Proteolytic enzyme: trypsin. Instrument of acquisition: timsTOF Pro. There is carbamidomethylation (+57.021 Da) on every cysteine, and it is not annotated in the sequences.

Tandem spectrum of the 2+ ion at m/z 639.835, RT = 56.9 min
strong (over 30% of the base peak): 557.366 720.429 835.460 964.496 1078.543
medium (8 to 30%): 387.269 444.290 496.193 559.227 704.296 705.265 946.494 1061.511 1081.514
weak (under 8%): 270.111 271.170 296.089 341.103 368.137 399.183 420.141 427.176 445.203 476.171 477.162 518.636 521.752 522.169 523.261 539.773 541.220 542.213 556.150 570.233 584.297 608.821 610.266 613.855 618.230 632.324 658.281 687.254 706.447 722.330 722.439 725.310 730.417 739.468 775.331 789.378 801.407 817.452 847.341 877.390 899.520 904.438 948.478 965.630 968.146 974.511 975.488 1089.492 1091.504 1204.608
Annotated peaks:
271.170 y2-NH3
387.269 y3
427.176 b4-NH3
444.290 y4
539.773 y9^2
541.220 b5-H2O
542.213 b5-NH3
557.366 y5
559.227 b5
704.296 b6-H2O
705.265 b6-NH3
720.429 y6
817.452 y7-H2O
835.460 y7
946.494 y8-H2O
964.496 y8
1061.511 y9-NH3
1078.543 y9
Top candidate: SINEDYIGVLR (very high, 99%)
Modified residues: none
Elemental formula: C56H91N15O19
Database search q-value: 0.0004